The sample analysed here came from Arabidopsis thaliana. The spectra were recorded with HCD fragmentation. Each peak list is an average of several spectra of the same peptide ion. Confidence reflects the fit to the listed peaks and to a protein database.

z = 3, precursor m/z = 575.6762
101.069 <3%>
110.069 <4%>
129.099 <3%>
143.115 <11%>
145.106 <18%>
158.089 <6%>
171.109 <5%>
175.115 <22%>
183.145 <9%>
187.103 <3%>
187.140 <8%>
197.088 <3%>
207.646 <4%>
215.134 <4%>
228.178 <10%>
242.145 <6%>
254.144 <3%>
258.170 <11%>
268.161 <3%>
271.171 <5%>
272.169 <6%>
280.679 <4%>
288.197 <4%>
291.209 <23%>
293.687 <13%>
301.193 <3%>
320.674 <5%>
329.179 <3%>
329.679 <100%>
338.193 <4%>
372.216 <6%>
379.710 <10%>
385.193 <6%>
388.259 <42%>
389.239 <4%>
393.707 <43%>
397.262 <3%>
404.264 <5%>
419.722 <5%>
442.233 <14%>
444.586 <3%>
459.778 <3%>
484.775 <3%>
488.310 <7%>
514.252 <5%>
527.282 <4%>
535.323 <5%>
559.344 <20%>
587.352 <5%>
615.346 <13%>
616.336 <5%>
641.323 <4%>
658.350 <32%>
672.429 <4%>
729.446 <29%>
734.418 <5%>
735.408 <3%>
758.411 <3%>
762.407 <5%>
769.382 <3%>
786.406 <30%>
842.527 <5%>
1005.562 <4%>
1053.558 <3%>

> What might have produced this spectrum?
[+144.1021]-IREDQPLGIAVTLR
Chance of being right: 99%

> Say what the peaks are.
[(101.069, "Q immonium"), (143.115, "internal-LG-CO"), (145.106, "tag ion"), (158.089, "y1-NH3"), (171.109, "internal-LG"), (175.115, "y1"), (187.140, "internal-TL-CO"), (207.646, "b2++"), (215.134, "internal-TL"), (242.145, "internal-GIA"), (268.161, "internal-PLG"), (271.171, "y2-NH3"), (272.169, "b3++"), (288.197, "y2"), (320.674, "b4-H2O++"), (329.679, "b4++"), (372.216, "y3-NH3"), (385.193, "b5-NH3++"), (389.239, "y3"), (393.707, "b5++"), (397.262, "b2-NH3"), (442.233, "b6++"), (488.310, "y4"), (527.282, "b8++"), (559.344, "y5"), (641.323, "b4-NH3"), (658.350, "b4"), (672.429, "y6"), (729.446, "y7"), (758.411, "a5"), (769.382, "b5-NH3"), (786.406, "b5"), (842.527, "y8"), (1053.558, "b8")]

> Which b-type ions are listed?
b2, b3, b4, b5, b6 and b8.

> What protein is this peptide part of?
Large ribosomal subunit protein uL5c (RPL5, O04603), residues 134 to 147.

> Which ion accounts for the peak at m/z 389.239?
For m/z 389.239, the assignment is y3: the last 3 residues (TLR), charge 1+.

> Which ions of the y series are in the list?
y1, y2, y3, y4, y5, y6, y7 and y8.